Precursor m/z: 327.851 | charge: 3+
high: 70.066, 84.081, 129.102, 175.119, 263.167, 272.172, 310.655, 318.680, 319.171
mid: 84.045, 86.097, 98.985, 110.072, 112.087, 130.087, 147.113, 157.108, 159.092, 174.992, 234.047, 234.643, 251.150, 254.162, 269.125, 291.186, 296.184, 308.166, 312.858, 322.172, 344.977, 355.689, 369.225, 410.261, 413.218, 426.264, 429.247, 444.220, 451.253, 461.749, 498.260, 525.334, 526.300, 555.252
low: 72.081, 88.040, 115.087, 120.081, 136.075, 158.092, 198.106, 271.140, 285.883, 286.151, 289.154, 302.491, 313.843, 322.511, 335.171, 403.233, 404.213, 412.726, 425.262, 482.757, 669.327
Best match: RRPQDGPR 95%
Mods: none; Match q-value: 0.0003; Precursor neutral mass: 980.531 Da; Residues whose order the peaks leave open: D5-G6
Fragment assignments: 70.066 = imm(P); 175.119 = y1; 272.172 = y2; 112.087 = imm(R-NH3); 355.689 = b6²⁺; 296.184 = b2-NH3; 413.218 = y7²⁺; 84.045 = imm(Q-NH3); 555.252 = y5-NH3; 322.172 = parent-NH3³⁺; 254.162 = y2-H2O; 157.108 = b2²⁺; 444.220 = y4; 410.261 = b3; 88.040 = imm(D); 158.092 = y1-NH3; 404.213 = b7²⁺; 669.327 = y6; 335.171 = y6²⁺

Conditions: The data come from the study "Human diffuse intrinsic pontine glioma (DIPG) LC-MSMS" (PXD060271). Sample source (organism): Homo sapiens. Enzyme used for proteolysis: trypsin. Acquired on Q Exactive HF with HCD.